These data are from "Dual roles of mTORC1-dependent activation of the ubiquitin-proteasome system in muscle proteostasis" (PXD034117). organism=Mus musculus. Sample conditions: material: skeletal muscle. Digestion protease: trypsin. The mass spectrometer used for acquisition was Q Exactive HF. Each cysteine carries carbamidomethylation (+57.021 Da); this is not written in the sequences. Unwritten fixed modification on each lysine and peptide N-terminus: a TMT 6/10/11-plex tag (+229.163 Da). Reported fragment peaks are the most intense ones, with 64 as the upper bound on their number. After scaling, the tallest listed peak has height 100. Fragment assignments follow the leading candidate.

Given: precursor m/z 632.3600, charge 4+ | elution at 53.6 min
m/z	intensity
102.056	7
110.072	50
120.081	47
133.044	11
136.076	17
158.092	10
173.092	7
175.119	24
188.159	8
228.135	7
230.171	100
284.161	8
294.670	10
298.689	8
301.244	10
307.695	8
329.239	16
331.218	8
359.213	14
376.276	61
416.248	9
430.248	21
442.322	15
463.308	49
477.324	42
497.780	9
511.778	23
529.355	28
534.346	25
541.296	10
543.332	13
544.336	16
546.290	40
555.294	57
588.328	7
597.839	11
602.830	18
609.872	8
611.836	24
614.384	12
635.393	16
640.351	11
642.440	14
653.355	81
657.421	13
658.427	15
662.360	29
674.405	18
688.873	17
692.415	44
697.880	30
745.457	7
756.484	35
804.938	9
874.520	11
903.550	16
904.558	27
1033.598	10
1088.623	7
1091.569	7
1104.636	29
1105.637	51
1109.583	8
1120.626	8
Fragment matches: y1 +K (376.276), y2 +S (463.308), y3 +A (534.346), y4 +T (635.393), y5 +G (692.415), b3 +RSD (588.328), b3^2 (294.670), b6^2 +TGL (430.248), b7^2 +Y (511.778), b8 +S (1109.583), b8^2 (555.294), b9^2 +I (611.836), b10^2 +T (662.360), b11^2 +A (697.880), y5-18 (674.405), b8-18 (1091.569), b8-18^2 (546.290), b9-18^2 (602.830), b10-18^2 (653.355), b11-18^2 (688.873), internal TA (173.092), internal NL (228.135), imm Y (136.076), cleaved tag (230.171)
What it could be: {"RSDTGLYSITAVNNLGTASK": "probable, 90%"}
Molecular formula: C103[13C]8H186N28[15N]2O36
Protein: Titin (Ttn, A2ASS6)
Protein's organism: Mus musculus
Neutral mass: 2525.411 Da
Residues the ladder does not order: R1-D3, T4-L6, V12-L15